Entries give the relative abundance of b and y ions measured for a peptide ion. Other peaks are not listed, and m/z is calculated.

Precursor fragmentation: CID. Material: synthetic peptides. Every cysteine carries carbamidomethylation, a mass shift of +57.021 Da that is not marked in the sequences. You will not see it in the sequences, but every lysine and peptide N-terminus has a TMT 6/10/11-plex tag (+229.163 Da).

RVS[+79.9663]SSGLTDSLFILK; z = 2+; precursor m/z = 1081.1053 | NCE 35
376.276; 28 <y1>,
386.271; 6 <b1>,
485.340; 4 <b2>,
489.360; 18 <y2>,
498.757; 3 <b7^2>,
583.355; 2 <y8^2>,
602.444; 14 <y3>,
606.795; 2 <b9^2>,
639.897; 2 <y9^2>,
650.311; 2 <b10^2>,
652.338; 4 <b3>,
668.408; 3 <y10^2>,
711.924; 2 <y11^2>,
739.370; 8 <b4>,
749.512; 15 <y4>,
755.440; 3 <y12^2>,
780.387; 5 <b12^2>,
826.402; 9 <b5>,
836.929; 9 <b13^2>,
838.939; 4 <y13^2>,
862.596; 13 <y5>,
883.424; 7 <b6>,
888.473; 11 <y14^2>,
893.471; 24 <b14^2>,
949.628; 100 <y6>,
996.508; 37 <b7>,
1064.655; 23 <y7>,
1097.555; 5 <b8>,
1165.703; 14 <y8>,
1212.582; 39 <b9>,
1278.787; 9 <y9>,
1299.614; 4 <b10>,
1335.808; 14 <y10>,
1412.698; 5 <b11>,
1422.841; 8 <y11>,
1509.873; 21 <y12>,
1559.767; 4 <b12>,
1672.851; 8 <b13>,
1676.871; 5 <y13>,
1775.939; 2 <y14>,
1785.935; 8 <b14>

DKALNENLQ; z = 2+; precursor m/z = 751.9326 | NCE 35
345.197; 8 <b1>,
443.792; 2 <b4^2>,
500.813; 9 <b5^2>,
565.335; 21 <b6^2>,
622.356; 100 <b7^2>,
678.898; 64 <b8^2>,
702.455; 3 <b2>,
730.373; 3 <y6>,
773.492; 2 <b3>,
886.576; 6 <b4>,
1000.619; 4 <b5>,
1129.662; 3 <b6>,
1158.668; 10 <y8>,
1243.705; 3 <b7>,
1356.789; 2 <b8>

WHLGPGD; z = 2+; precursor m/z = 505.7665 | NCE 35
191.066; 2 <y2>,
288.119; 94 <y3>,
298.145; 1 <y6^2>,
345.140; 72 <y4>,
362.211; 26 <b4^2>,
410.737; 10 <b5^2>,
416.250; 13 <b1>,
439.248; 38 <b6^2>,
458.225; 41 <y5>,
553.308; 97 <b2>,
595.283; 5 <y6>,
666.393; 100 <b3>,
723.414; 99 <b4>

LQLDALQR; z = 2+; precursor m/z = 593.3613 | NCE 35
175.119; 4 <y1>,
343.254; 10 <b1>,
416.262; 3 <y3>,
471.313; 13 <b2>,
487.299; 93 <y4>,
602.326; 5 <y5>,
699.424; 100 <b4>,
715.410; 6 <y6>,
770.461; 20 <b5>,
843.468; 15 <y7>,
883.545; 16 <b6>,
1011.604; 12 <b7>

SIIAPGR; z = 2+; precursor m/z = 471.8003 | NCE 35
175.119; 16 <y1>,
257.161; 1 <y5^2>,
317.202; 18 <b1>,
329.193; 15 <y3>,
400.230; 14 <y4>,
430.286; 23 <b2>,
513.314; 24 <y5>,
543.370; 42 <b3>,
614.407; 100 <b4>,
626.398; 24 <y6>,
711.460; 1 <b5>,
768.482; 24 <b6>